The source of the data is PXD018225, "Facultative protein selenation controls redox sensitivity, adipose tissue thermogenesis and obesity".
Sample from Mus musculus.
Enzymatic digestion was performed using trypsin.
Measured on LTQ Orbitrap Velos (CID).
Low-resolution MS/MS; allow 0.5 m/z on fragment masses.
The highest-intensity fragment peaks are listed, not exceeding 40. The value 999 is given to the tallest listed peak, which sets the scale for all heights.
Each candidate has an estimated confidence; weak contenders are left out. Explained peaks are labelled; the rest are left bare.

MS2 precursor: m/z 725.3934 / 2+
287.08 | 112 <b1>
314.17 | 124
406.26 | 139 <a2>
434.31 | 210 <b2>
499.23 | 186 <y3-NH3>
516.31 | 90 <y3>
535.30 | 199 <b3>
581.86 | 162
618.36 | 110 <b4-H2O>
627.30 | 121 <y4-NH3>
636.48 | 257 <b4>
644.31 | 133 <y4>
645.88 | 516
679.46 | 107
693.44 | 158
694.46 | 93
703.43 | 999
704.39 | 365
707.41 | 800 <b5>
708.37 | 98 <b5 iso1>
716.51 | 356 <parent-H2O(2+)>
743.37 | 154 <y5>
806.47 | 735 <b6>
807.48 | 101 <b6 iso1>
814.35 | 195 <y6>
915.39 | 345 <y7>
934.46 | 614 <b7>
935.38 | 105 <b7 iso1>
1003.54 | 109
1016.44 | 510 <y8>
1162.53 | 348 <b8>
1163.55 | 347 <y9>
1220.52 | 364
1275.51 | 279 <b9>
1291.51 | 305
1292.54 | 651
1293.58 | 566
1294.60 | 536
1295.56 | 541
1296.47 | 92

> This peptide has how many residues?
10 residues in total.

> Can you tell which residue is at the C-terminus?
R = arginine.

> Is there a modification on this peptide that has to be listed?
Yes - a TMT 6/10/11-plex tag on the N-terminus and N-ethylmaleimide on C8.

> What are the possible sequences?
[TMT6plex]-GFTTAVQC[Nethylmaleimide]LR
Probability: 99%

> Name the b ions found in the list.
b1, b2, b3, b4, b5, b6, b7, b8 and b9.

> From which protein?
1-acyl-sn-glycerol-3-phosphate acyltransferase gamma (Agpat3, Q9D517), residues 210 to 219.